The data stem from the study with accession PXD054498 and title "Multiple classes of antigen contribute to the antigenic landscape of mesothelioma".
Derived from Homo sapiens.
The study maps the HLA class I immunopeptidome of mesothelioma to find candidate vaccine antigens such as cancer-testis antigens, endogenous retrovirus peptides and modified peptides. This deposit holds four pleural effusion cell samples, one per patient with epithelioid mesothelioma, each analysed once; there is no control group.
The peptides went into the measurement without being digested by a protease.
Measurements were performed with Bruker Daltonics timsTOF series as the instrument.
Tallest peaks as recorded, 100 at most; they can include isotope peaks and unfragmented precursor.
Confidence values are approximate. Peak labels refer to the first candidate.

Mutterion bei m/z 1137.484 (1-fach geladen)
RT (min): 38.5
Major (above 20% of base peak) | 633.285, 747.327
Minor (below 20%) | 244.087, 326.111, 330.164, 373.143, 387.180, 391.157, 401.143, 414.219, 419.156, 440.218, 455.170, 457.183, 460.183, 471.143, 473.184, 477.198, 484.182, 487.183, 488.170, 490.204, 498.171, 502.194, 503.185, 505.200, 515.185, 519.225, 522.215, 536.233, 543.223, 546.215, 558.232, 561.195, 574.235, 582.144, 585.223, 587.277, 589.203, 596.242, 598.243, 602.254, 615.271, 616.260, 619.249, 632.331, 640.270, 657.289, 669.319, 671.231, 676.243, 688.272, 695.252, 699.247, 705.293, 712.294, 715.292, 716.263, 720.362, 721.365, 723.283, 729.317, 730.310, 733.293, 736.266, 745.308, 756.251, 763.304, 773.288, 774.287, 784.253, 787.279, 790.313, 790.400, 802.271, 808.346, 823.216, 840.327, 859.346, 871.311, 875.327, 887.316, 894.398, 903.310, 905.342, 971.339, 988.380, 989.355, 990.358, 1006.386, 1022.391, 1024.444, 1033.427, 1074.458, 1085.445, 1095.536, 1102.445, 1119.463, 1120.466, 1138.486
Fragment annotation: 536.233 y(5)+ | 633.285 y(6)+ | 747.327 y(7)+ | 894.398 y(8)+ | 244.087 b(2)+ | 391.157 b(3)+ | 505.200 b(4)+ | 602.254 b(5)+ | 733.293 b(6)+ | 790.313 b(7)+ | 905.342 b(8)+ | 1006.386 b(9)+ | 330.164 y(3)-H2O+ | 387.180 y(4)-H2O+ | 615.271 y(6)-H2O+ | 729.317 y(7)-H2O+ | 730.310 y(7)-NH3+ | 585.223 b(5)-NH3+ | 715.292 b(6)-H2O+ | 716.263 b(6)-NH3+ | 773.288 b(7)-NH3+ | 887.316 b(8)-H2O+ | 988.380 b(9)-H2O+ | 989.355 b(9)-NH3+ | 477.198 a(4)+ | 705.293 a(6)+ | 1119.463 p-H2O+ | 401.143 int. PMGD | 490.204 int. FNPM | 502.194 int. PMGDT | 774.287 b(7)-NH3+ isotope | 990.358 b(9)-NH3+ isotope | 1120.466 p-H2O+ isotope
Interpretation: NEFNPMGDTL, 99%
Modifications: none
Elemental formula: C48H72N12O18S
Theoretical neutral mass: 1136.4808 Da
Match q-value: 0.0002
Protein match: DNA damage-binding protein 2 (DDB2, Q92466)
Taxon: Homo sapiens
Measured neutral mass: 1136.477 Da
Residues the ladder does not order: N1-E2